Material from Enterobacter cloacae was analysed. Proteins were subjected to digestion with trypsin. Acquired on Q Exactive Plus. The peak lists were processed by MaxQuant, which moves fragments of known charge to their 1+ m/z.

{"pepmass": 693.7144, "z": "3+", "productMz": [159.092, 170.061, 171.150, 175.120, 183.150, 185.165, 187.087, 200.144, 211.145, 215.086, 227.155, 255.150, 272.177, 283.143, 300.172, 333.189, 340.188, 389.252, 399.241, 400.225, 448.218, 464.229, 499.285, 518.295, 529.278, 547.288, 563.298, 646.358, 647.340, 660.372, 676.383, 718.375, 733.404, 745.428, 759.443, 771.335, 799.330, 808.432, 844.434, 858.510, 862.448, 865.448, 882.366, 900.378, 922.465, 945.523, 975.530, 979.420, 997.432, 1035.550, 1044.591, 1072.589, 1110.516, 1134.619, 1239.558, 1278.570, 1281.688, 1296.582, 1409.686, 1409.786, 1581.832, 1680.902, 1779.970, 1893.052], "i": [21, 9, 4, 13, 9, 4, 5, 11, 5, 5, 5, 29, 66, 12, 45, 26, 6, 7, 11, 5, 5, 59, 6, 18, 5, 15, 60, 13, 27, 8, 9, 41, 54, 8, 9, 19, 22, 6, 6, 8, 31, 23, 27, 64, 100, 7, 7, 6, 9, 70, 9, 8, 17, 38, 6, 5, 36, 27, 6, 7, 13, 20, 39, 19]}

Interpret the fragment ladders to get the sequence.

Precursor: m/z 693.7144; charge: 3+; neutral mass: 2078.121 Da.

Starting from water plus a proton (19.018), the y series reads from the C-terminus:
y1 175.120: +156.102 = R
y3 389.252: +214.132 = a gap (could be L/I + T, in either order)
y4 518.295: +129.043 = E
y5 647.340: +129.045 = E
y6 718.375: +71.035 = A
y7 865.448: +147.073 = F
y8 922.465: +57.017 = G
y9 1035.550: +113.085 = L/I
y10 1134.619: +99.069 = V
y11 1281.688: +147.069 = F
y12 1409.786: +128.098 = K
y14 1581.832: +172.046 = a gap (could be D + G, in either order)
y15 1680.902: +99.070 = V
y16 1779.970: +99.068 = V
y17 1893.052: +113.082 = L/I
Going from the last y ion to the whole peptide (MH+): 186.08 = W

b ladder, starting at 1.007 for a proton, read from the N-terminus:
b2 300.172: +299.165 = a gap (could be L/I + W, in either order)
b3 399.241: +99.069 = V
b 945.523: +546.282 = a gap that this step does not resolve
b 1044.591: +99.068 = V

Together the steps give WLVV<gap 172.046>KFVLGFAEE<gap 214.132>R, with each open stretch written as its mass. L stands for leucine or isoleucine, which have the same mass.

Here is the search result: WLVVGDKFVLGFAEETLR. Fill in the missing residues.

Gap 172.046 -> GD (172.048)
Gap 214.132 -> TL (214.132)
Calculated mass 2078.120 Da; observed 2078.121 Da.

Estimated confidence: firm
Explained peaks: 159.092: W immonium, 175.120: y1, 272.177: a2, 300.172: b2, 389.252: y3, 399.241: b3, 448.218: internal GDKF, 518.295: y4, 647.340: y5, 718.375: y6, 865.448: y7, 922.465: y8, 945.523: b8, 1035.550: y9, 1044.591: b9, 1134.619: y10, 1281.688: y11, 1409.786: y12, 1581.832: y14, 1680.902: y15, 1779.970: y16, 1893.052: y17